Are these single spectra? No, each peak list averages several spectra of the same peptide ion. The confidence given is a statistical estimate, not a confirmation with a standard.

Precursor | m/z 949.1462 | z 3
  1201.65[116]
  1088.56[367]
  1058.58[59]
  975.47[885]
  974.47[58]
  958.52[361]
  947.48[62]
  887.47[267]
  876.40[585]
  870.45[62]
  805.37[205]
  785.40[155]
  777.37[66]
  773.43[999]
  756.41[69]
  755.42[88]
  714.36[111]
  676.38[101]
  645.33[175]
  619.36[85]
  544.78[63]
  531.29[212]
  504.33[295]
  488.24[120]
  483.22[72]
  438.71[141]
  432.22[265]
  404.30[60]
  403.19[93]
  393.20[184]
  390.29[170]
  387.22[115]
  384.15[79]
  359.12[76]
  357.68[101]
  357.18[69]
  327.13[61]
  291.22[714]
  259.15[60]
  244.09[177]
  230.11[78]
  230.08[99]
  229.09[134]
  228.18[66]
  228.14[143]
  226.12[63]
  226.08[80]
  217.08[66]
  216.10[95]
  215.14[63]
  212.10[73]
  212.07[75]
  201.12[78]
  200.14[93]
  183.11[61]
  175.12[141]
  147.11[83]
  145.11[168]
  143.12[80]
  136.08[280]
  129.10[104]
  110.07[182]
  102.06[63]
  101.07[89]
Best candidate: (+144.10)-TADVNC(+57.02)AVILNEDTQVANPGDNVK(+144.10)
Probability correct: 0.99
Modified residues: an iTRAQ 4-plex tag on the N-terminus, carbamidomethylation on C6 and an iTRAQ 4-plex tag on K24; Elemental formula: C113[13C]6H197N33[15N]2O43S; Theoretical neutral mass: 2844.4167 Da
Peak labels:
773.43	y6
975.47	b8
291.22	y1
876.40	b7
1088.56	b9
958.52	y8
504.33	y3
887.47	y7
432.22	b3
531.29	b4
805.37	b6
244.09	internal NE
645.33	b5
390.29	y2
145.11	tag ion
228.14	internal LN
1201.65	b10
387.22	y6^2
676.38	y5
230.08	internal DN
216.10	internal NE-28
200.14	internal LN-28
101.07	imm(Q)
755.42	y6-18
619.36	y4
226.08	internal NE-18
384.15	internal NPGD
230.11	internal TQ
359.12	internal NED
212.10	internal NP
483.22	internal PGDNV
756.41	y6-17
357.18	internal LNE
777.37	a6
217.08	internal DT
102.06	imm(E)
947.48	a8
870.45	y7-17

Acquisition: The sample comes from Plasmodium falciparum. Fragmentation by HCD.